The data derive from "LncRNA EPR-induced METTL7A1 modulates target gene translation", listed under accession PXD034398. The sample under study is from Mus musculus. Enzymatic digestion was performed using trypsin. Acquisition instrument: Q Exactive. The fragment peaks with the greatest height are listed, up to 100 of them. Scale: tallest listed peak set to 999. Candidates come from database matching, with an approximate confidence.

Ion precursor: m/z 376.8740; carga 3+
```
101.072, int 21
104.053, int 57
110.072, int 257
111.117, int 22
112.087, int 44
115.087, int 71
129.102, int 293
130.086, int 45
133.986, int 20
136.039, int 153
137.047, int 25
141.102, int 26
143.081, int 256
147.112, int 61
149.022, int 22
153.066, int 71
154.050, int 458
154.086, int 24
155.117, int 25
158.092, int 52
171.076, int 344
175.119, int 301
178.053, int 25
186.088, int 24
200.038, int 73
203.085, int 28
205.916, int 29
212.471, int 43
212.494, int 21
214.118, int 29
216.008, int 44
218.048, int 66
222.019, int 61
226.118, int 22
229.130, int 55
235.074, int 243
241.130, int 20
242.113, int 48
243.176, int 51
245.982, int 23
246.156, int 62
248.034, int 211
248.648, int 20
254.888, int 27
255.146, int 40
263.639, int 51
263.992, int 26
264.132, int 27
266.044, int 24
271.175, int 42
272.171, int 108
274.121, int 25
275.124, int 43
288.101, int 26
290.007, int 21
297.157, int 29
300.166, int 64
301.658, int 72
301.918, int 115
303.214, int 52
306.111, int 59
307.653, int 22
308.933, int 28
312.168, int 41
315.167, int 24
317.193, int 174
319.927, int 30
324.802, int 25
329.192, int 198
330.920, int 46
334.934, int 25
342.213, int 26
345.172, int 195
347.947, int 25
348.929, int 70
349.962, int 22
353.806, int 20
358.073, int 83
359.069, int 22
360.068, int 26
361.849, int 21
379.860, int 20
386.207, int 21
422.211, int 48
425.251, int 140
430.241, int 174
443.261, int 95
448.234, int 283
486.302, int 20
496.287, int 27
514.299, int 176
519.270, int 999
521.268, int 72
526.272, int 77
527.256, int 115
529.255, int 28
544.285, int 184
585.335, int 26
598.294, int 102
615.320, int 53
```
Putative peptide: KAAATAANTGPR
Probability: 99%
Modifications: none; Chemical formula: C46H81N17O16; Precursor mass error: -4.0 ppm; Matched intensity: 26%; Bond coverage: 9 of 11; Taxon: Mus musculus; Stretches of unproven order: K1-A3
Peaks accounted for: 112.087: imm. R-NH3 | 158.092: y1-NH3 | 175.119: y1 | 214.118: internal AAA | 248.648: b6-H2O++ | 255.146: y2-NH3 | 263.639: y5-H2O++ | 264.132: y5-NH3++ | 271.175: b3 | 272.171: y2 | 312.168: y3-NH3 | 315.167: internal AAAT | 329.192: y3 | 342.213: b4 | 425.251: b5-H2O | 430.241: y4 | 443.261: b5 | 486.302: a6 | 496.287: b6-H2O | 514.299: b6 | 526.272: y5-H2O | 527.256: y5-NH3 | 544.285: y5 | 585.335: b7 | 598.294: y6-NH3 | 615.320: y6